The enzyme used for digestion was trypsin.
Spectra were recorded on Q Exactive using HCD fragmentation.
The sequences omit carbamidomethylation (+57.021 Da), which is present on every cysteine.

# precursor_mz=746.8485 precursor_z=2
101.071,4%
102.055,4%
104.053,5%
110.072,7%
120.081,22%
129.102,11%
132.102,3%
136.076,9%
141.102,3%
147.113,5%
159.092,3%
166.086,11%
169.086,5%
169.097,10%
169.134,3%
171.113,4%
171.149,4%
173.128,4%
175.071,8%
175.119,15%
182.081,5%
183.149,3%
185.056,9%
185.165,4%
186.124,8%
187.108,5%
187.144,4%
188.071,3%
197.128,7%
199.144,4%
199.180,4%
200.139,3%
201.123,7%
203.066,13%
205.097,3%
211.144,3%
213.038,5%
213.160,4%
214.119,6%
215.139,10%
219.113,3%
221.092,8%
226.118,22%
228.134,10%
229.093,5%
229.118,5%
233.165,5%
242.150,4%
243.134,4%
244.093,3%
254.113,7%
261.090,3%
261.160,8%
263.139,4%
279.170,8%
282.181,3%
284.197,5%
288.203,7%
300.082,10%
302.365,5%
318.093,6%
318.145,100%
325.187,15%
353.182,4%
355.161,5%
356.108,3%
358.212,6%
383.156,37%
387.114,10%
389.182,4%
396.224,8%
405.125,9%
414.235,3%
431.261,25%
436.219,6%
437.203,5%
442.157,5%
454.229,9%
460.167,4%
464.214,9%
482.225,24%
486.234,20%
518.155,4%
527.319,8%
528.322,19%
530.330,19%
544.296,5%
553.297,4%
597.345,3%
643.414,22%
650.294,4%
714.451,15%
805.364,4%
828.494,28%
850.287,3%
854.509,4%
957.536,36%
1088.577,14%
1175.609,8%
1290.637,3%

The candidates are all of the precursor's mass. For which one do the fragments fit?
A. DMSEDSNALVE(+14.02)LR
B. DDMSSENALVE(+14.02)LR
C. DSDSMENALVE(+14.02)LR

Answer C: DSDSMENALVE(+14.02)LR. Matched b and y ions: 8 for A, 9 for B and 15 for C.

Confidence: 0.90
Interpreted peaks: 957.536 is y(8) | 828.494 is y(7) | 431.261 is y(3) | 643.414 is y(5) | 530.330 is y(4) | 714.451 is y(6) | 175.119 is y(1) | 1088.577 is y(9) | 203.066 is b(2) | 387.114 is b(4)-H2O | 300.082 is b(3)-H2O | 405.125 is b(4) | 185.056 is b(2)-H2O | 1175.609 is y(10) | 175.071 is a(2) | 288.203 is y(2) | 318.093 is b(3) | 284.197 is internal-ALV | 104.053 is imm M | 102.055 is imm E | 518.155 is b(5)-H2O | 1290.637 is y(11) | 414.235 is y(3)-NH3 | 850.287 is b(8)